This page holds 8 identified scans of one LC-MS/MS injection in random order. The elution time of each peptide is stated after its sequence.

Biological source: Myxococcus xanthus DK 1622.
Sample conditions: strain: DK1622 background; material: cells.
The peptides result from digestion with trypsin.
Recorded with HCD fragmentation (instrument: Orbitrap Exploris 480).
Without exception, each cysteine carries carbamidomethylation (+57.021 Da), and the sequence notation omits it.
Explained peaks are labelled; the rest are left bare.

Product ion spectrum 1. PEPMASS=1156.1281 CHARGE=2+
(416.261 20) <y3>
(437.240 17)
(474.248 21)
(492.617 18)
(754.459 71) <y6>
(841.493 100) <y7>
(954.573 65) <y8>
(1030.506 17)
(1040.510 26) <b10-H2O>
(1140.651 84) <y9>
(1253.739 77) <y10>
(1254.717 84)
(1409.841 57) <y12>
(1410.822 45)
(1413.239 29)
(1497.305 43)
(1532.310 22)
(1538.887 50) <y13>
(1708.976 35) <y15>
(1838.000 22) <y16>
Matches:
1. TLCVEGLEGVLWLSPQIQLR (0.99)
Retention time: 42.9 min

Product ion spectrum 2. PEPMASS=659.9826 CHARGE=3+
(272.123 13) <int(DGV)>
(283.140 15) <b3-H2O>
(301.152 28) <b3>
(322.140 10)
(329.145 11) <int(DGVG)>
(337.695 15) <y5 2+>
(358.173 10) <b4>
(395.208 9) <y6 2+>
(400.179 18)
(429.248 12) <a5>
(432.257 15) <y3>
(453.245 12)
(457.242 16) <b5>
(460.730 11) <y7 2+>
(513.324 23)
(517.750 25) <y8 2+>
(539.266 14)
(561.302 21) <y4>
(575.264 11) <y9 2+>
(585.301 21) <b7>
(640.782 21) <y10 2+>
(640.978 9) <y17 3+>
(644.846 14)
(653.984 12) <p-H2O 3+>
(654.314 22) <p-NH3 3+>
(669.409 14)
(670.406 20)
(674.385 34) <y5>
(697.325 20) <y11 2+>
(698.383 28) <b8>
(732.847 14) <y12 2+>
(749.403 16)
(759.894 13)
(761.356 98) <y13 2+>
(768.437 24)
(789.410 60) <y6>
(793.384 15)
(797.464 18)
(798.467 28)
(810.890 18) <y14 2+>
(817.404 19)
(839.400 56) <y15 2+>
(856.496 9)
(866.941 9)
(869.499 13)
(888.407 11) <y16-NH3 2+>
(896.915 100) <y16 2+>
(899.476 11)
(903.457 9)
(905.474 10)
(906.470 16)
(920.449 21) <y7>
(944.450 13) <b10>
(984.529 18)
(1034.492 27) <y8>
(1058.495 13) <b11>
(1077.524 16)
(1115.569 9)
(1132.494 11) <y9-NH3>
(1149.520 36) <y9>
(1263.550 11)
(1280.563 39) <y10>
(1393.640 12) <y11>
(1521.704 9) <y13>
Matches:
1. GKDGVGAIMDNMDLEREK (0.99)
Another precursor seems to contribute: VAGPQPAGDIVDTEGNVLGTHQGIHR [z=4] - 453.245 is b5 | 793.384 is b9 | 905.474 is y8 | 906.470 is b10
Retention time: 22.8 min

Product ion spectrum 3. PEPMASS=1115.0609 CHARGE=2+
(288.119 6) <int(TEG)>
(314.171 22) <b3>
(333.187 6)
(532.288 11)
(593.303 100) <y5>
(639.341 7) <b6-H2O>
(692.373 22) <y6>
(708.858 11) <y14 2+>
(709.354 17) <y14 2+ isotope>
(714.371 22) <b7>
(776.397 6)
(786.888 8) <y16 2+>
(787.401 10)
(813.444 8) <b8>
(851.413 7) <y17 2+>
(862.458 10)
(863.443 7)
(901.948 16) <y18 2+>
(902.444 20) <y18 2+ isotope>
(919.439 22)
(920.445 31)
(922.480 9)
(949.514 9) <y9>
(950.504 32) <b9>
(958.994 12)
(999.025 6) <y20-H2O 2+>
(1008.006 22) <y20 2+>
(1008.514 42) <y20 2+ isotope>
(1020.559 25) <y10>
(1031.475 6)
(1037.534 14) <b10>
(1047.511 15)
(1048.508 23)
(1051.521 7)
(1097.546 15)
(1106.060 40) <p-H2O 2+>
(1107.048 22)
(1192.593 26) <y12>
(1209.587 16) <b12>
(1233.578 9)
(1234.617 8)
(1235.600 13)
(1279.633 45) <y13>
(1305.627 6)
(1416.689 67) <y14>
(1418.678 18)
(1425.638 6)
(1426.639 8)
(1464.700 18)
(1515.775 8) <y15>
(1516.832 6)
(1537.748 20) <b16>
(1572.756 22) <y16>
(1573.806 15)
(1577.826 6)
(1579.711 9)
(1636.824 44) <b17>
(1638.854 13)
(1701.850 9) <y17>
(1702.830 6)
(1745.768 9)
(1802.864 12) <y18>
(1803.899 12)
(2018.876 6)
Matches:
1. VDVLTEGVHSGDASGIVPSSFR (0.99)
Another precursor seems to contribute: EGSSEDFEQHEGDLSLGGCAWQGSGWAQGTR [z=3] - 333.187 is y3 | 532.288 is y5 | 919.439 is y9 | 1233.578 is y11
Retention time: 27.2 min

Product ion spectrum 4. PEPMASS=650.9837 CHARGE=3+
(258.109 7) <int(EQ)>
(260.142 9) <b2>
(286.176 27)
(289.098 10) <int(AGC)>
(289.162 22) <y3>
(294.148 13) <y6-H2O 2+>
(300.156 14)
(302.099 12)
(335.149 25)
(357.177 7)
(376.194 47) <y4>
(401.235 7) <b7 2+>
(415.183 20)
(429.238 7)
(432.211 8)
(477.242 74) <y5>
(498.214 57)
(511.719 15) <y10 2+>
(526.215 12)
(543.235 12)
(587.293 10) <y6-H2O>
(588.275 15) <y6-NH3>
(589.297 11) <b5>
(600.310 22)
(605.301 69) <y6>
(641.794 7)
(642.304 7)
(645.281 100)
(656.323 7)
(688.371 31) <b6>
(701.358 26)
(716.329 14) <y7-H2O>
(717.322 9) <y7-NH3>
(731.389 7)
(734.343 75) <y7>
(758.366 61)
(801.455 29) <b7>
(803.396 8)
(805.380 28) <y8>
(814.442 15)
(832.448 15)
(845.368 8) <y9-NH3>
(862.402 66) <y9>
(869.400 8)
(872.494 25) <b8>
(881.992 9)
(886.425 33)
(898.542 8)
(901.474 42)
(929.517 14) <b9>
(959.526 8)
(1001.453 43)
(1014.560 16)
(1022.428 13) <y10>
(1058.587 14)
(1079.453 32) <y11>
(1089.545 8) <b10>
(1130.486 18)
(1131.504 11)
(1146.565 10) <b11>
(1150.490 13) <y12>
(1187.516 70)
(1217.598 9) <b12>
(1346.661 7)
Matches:
1. MKLTDVLAGCGAEQTSGGR (0.99)
Another precursor seems to contribute: IGEDQLFYCR [z=2] - 300.156 is b3 | 335.149 is y2 | 415.183 is b4 | 498.214 is y3 | 645.281 is y4 | 656.323 is b6 | 758.366 is y5 | 803.396 is b7 | 886.425 is y6 | 1001.453 is y7 | 1187.516 is y9
Retention time: 23.7 min

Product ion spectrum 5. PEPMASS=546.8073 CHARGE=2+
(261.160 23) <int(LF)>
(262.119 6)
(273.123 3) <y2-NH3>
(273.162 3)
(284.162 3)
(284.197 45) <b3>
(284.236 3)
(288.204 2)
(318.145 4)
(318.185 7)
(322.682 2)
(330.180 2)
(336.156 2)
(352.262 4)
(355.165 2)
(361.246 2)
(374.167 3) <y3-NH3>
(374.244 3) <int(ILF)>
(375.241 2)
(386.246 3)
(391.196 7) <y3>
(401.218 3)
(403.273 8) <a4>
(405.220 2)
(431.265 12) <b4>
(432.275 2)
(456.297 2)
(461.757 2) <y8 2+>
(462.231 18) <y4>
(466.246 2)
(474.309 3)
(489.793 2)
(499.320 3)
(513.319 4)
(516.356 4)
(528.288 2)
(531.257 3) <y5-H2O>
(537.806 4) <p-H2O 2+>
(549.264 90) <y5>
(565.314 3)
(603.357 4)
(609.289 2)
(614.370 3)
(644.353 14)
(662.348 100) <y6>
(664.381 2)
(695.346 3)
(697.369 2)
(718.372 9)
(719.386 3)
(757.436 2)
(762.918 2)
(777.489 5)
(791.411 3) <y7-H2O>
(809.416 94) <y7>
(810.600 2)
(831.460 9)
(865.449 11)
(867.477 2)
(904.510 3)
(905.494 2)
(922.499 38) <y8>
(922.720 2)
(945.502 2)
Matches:
1. GILFLSATDR (0.99)
Retention time: 30.1 min

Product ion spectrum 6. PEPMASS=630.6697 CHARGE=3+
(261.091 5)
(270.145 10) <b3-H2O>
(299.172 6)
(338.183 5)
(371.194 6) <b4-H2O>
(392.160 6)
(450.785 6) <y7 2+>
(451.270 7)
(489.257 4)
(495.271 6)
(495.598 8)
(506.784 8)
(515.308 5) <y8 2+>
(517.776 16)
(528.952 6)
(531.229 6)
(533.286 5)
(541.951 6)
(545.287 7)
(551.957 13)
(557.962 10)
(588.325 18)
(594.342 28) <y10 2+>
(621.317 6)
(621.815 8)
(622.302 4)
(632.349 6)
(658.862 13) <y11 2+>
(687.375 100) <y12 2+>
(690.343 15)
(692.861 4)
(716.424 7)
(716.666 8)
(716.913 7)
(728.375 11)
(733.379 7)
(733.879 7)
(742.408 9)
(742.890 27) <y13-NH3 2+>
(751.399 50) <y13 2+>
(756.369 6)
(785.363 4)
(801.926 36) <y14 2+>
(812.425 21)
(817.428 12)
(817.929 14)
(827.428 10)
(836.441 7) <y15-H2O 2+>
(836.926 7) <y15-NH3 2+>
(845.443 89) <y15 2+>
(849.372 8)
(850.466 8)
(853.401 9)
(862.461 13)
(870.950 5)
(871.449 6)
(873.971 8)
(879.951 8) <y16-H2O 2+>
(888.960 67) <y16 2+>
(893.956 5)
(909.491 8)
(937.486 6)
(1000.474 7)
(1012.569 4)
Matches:
1. LSSTQGEGTEIEITLRR (0.99)
Retention time: 21.9 min

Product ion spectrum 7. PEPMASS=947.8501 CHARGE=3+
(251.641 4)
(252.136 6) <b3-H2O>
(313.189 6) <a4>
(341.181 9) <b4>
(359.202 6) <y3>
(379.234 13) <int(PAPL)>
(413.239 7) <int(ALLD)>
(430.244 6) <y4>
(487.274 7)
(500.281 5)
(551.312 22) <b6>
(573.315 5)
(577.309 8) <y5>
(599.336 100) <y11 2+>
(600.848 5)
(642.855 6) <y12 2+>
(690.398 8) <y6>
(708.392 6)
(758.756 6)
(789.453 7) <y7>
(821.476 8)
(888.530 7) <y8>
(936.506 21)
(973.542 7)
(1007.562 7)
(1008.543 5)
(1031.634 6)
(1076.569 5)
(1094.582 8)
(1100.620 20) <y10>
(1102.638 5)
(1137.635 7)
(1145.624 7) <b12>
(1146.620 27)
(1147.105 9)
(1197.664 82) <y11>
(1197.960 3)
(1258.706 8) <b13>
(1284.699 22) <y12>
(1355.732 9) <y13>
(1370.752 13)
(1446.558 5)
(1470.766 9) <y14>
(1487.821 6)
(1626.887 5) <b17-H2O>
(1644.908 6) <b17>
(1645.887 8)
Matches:
1. ATPAPLPPESLALLDASPPDVVLFASPR (0.99)
Retention time: 43.2 min

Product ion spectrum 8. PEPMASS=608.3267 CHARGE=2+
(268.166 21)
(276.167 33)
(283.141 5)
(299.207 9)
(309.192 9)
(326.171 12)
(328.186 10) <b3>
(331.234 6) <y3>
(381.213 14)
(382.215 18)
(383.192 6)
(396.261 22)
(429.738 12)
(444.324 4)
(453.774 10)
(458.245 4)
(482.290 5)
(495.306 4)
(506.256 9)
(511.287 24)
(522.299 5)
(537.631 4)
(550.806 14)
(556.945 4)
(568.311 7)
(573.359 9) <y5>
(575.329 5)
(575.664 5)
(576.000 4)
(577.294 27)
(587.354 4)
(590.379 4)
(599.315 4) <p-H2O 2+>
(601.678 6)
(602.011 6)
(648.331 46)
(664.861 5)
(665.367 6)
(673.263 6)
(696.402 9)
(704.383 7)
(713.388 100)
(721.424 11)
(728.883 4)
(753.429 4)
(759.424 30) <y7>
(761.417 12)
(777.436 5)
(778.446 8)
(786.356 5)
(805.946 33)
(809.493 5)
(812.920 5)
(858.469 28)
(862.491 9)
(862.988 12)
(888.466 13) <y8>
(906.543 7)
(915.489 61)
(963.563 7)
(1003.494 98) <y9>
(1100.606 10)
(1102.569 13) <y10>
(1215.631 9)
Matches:
1. LVDEGEELLAK (0.99)
Retention time: 22.0 min